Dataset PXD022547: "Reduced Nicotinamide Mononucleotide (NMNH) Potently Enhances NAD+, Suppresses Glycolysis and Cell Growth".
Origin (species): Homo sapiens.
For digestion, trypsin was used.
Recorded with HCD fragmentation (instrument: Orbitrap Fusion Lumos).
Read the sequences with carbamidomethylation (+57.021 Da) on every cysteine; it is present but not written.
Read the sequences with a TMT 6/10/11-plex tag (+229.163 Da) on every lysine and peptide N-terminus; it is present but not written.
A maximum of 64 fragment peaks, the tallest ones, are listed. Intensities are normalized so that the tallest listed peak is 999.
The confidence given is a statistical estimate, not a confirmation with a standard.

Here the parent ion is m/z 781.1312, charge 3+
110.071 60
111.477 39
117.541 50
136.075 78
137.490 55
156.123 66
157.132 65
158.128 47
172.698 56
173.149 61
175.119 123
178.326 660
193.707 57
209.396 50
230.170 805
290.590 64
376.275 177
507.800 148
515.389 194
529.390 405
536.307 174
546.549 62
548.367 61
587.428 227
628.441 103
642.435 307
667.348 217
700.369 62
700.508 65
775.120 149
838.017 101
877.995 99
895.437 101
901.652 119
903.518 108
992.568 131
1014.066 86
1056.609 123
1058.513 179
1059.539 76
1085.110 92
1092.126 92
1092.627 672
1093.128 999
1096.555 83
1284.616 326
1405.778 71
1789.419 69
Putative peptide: KLKPEYDIMCK (0.99)
Modifications: only the fixed ones
Precursor mass error: -0.1 ppm
Bonds covered: 7 of 10
Taxon: Homo sapiens
Neutral mass: 2340.372 Da
Peak annotations: 376.275 (y1); 536.307 (y2); 667.348 (y3); 1058.513 (y6); 1284.616 (y8); 587.428 (b1); 700.508 (b2); 529.390 (b3++); 642.435 (b5++); 838.017 (b8++); 775.120 (precursor-H2O+++); 136.075 (immonium Y); 230.170 (intact tag)